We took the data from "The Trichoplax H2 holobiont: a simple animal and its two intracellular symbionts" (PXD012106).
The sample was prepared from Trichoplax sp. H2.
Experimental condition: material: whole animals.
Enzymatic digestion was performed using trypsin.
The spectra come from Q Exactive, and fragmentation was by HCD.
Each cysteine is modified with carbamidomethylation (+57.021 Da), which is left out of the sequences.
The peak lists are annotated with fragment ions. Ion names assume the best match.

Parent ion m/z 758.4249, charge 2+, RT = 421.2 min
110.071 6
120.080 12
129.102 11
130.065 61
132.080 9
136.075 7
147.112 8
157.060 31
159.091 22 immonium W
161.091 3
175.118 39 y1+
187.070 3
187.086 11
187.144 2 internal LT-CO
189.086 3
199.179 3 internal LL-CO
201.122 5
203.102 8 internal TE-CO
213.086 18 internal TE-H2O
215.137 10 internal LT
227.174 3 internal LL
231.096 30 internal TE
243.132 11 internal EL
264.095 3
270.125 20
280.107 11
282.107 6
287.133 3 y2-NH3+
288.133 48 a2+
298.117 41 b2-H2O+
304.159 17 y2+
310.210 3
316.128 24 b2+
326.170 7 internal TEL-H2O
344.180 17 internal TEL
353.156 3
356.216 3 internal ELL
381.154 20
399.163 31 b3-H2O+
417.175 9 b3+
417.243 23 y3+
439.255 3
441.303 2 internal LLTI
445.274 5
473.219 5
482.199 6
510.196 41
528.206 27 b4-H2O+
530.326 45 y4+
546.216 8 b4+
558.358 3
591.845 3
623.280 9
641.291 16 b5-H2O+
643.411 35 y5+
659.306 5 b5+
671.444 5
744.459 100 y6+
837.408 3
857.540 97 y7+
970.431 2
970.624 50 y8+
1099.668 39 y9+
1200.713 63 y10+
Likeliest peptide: EWTELLTILIER
Confidence: confident
Competing matches: n/a
Molecular formula: C70H114N16O21 | Calculated mass: 1514.8344 Da | Matched intensity: 73% | Bonds covered: 10 of 11 | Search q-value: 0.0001 | Protein match: 6-phosphofructokinase (TRIADDRAFT_28803, B3S470) | Position in protein: 140-151 | Precursor neutral mass: 1514.835 Da | Residues whose order the peaks leave open: E1-W2